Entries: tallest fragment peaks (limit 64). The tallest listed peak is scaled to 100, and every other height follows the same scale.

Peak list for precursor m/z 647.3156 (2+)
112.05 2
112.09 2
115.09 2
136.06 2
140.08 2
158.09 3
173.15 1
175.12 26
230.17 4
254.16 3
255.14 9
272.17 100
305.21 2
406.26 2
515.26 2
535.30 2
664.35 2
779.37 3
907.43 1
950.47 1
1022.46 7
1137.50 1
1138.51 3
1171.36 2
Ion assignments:
y1 175.12
y2 272.17
y4 515.26
b1 406.26
b2 535.30
b3 664.35
b4 779.37
b5 907.43
b6 1022.46
y1-NH3 158.09
y2-H2O 254.16
y2-NH3 255.14
immonium R-NH3 112.09
intact tag 305.21
Sequences that fit: {"[TMTpro]-TEEDQDPR": 0.99}
Modifications: a TMTpro tag on the N-terminus
Calculated monoisotopic mass: 1292.6169 Da
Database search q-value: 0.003
Protein: Midasin (MDN1, Q9NU22)
Protein positions: 5234-5241
Neutral mass: 1292.617 Da

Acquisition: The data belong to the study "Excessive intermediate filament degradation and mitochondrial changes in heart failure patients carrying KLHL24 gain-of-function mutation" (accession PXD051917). Biological source: Homo sapiens. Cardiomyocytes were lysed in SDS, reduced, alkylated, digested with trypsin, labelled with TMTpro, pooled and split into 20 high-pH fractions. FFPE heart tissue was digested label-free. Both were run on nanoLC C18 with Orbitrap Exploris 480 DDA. Protein cleavage by trypsin. Measured on Orbitrap Exploris 480 (HCD).